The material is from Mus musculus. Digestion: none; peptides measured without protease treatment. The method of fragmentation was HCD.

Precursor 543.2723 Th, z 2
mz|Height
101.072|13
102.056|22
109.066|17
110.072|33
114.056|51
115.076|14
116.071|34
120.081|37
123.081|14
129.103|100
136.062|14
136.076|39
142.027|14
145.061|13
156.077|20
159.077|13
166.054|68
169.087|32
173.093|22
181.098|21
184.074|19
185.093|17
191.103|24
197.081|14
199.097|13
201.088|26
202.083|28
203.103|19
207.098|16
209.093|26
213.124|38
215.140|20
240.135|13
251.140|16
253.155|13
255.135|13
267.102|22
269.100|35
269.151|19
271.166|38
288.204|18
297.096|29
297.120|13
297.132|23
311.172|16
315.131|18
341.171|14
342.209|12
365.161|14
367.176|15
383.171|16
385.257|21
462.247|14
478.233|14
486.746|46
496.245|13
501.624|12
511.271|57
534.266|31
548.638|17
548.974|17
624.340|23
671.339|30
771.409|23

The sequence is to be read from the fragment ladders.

Neutral mass 1084.530 Da (precursor m/z 543.2723, 2+).

Beginning at water plus a proton (19.018), read the y ions from the C-terminus:
y1 166.054: +147.036 = M(+15.99)
y2 267.102: +101.048 = T
y4 496.245: +229.143 = possibly K + T (order not shown)
y5 624.340: +128.095 = K
y6 771.409: +147.069 = F
Gap between the last y ion and the whole peptide (MH+): 314.13 = possibly Q + W (order not shown)

b-ion ladder, read starting at the N-terminus, from a single proton (1.007):
b1 114.056: +113.049 = A with the terminal +42.01
b2 201.088: +87.032 = S
b3 315.131: +114.043 = N

Sequence with mass gaps: (+42.01)-ASNFK{229.143}TM(+15.99).

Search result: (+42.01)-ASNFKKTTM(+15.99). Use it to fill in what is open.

Gap 229.143 -> KT (229.143)
Peptide mass: 1084.522 Da (calculated).

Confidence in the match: near certain, 99%
Labelled peaks: {"166.054": "y1", "511.271": "precursor-CH4SO²⁺", "114.056": "b1", "486.746": "y8²⁺", "120.081": "immonium F", "534.266": "precursor-H2O²⁺", "201.088": "b2", "624.340": "y5", "771.409": "y6", "102.056": "y1-CH4SO", "173.093": "a2", "267.102": "y2", "203.103": "y2-CH4SO", "315.131": "b3", "478.233": "y4-H2O", "496.245": "y4", "297.120": "b3-H2O"}